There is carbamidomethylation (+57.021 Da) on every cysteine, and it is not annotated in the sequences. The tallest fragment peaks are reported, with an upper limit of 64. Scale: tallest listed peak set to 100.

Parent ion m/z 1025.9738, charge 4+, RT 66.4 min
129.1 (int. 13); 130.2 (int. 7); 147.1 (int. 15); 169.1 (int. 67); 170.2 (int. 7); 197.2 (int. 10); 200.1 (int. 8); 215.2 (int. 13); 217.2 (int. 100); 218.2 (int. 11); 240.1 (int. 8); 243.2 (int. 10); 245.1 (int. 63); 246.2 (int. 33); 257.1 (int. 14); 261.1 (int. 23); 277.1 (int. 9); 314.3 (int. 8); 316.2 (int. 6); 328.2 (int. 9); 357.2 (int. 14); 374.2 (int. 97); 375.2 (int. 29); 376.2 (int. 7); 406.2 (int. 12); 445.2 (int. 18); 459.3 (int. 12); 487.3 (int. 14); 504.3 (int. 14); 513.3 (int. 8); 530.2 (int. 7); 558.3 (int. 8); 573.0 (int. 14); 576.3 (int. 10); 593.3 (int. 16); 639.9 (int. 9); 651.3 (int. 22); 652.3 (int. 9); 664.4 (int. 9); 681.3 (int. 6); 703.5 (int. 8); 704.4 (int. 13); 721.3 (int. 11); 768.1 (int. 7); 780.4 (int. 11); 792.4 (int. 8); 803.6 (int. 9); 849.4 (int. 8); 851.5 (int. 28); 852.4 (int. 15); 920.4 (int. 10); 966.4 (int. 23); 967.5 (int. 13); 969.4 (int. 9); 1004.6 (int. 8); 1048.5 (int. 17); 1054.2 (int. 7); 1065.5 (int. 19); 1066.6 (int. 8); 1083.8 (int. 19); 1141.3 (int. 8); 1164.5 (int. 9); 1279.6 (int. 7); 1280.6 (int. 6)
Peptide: LMEIAQQQHAQQQAGSADASANNAKDDDVVDAEFEEVK (confident, 99%)
Mods: none | Precursor error: -0.1 ppm | Explained intensity: 63% | Bonds covered: 22 of 37 | Measured neutral mass: 4099.866 Da | Order not fixed by the main ion series: L1-M2, H9-A10, G15-A17, A19-D27
Ion assignments:
129.1 (int. 13) = y1-H2O; 130.2 (int. 7) = unknown; 147.1 (int. 15) = y1; 169.1 (int. 67) = unknown; 170.2 (int. 7) = unknown; 197.2 (int. 10) = unknown; 200.1 (int. 8) = unknown; 215.2 (int. 13) = unknown; 217.2 (int. 100) = a2; 218.2 (int. 11) = unknown; 240.1 (int. 8) = unknown; 243.2 (int. 10) = unknown; 245.1 (int. 63) = b2; 246.2 (int. 33) = y2; 257.1 (int. 14) = unknown; 261.1 (int. 23) = unknown; 277.1 (int. 9) = unknown; 314.3 (int. 8) = unknown; 316.2 (int. 6) = unknown; 328.2 (int. 9) = unknown; 357.2 (int. 14) = y3-H2O; 374.2 (int. 97) = b3; 375.2 (int. 29) = y3; 376.2 (int. 7) = y3 iso1; 406.2 (int. 12) = unknown; 445.2 (int. 18) = unknown; 459.3 (int. 12) = a4; 487.3 (int. 14) = b4; 504.3 (int. 14) = y4; 513.3 (int. 8) = unknown; 530.2 (int. 7) = a5; 558.3 (int. 8) = b5; 573.0 (int. 14) = unknown; 576.3 (int. 10) = b10++; 593.3 (int. 16) = unknown; 639.9 (int. 9) = b11++; 651.3 (int. 22) = y5; 652.3 (int. 9) = y5 iso1; 664.4 (int. 9) = unknown; 681.3 (int. 6) = unknown; 703.5 (int. 8) = unknown; 704.4 (int. 13) = unknown; 721.3 (int. 11) = unknown; 768.1 (int. 7) = b13++; 780.4 (int. 11) = y6; 792.4 (int. 8) = unknown; 803.6 (int. 9) = b14++; 849.4 (int. 8) = unknown; 851.5 (int. 28) = y7; 852.4 (int. 15) = y7 iso1; 920.4 (int. 10) = unknown; 966.4 (int. 23) = y8; 967.5 (int. 13) = y8 iso1; 969.4 (int. 9) = unknown; 1004.6 (int. 8) = unknown; 1048.5 (int. 17) = unknown; 1054.2 (int. 7) = y30+++; 1065.5 (int. 19) = y9; 1066.6 (int. 8) = y9 iso1; 1083.8 (int. 19) = y20++; 1141.3 (int. 8) = y21++; 1164.5 (int. 9) = y10; 1279.6 (int. 7) = y11; 1280.6 (int. 6) = y11 iso1

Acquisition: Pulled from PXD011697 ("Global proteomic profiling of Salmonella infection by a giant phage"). Species of origin: Salmonella phage SPN3US. Recorded for this sample: material: cells; medium: M9CA medium with glucose. Protease: trypsin. What were the spectra measured on? Orbitrap Fusion Lumos. Fragment masses are of low resolution, good to about 0.5 m/z.